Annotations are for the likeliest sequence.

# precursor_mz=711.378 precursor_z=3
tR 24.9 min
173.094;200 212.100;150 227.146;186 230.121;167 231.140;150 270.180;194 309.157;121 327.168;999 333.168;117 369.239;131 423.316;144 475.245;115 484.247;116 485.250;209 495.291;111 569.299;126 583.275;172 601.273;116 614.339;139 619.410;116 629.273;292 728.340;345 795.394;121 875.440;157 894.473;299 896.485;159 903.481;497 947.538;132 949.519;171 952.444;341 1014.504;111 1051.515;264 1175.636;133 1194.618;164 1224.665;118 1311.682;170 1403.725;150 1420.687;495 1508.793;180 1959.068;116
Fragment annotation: 173.094 (y2 +GP), 327.168 (y4 +PG), 629.273 (b6), 728.340 (b7 +V), 1014.504 (b10 +GKT), 1508.793 (b15), 903.481 (b18++ +PSI), 309.157 (y4-H2O), 894.473 (b18-H2O++), 601.273 (a6)
Proposed sequence: SGEAFHVGKTPIVGQPSIPGGP, 0.90
Theoretical neutral mass: 2131.1062 Da
Bonds covered: 6 of 21
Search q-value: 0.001
Precursor neutral mass: 2131.112 Da
Residues whose order the peaks leave open: S1-H6, G8-T10, P11-Q15, P16-I18, P19-G20, G21-P22

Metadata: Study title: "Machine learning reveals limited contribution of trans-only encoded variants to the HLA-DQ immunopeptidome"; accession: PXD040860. The sample was prepared from Homo sapiens. Experimental condition: run type: fraction series; strain: IHW09043; material: HLA-homozygous B lymphoblastoid cells; medium: RPMI with 15% fetal bovine serum and sodium pyruvate; extract: HLA-DQ-bound peptides (SPVL3 antibody affinity eluate); fraction: RP-HPLC fraction 21. Which protease was used? None; the peptides were measured undigested. Instrument = TripleTOF 5600.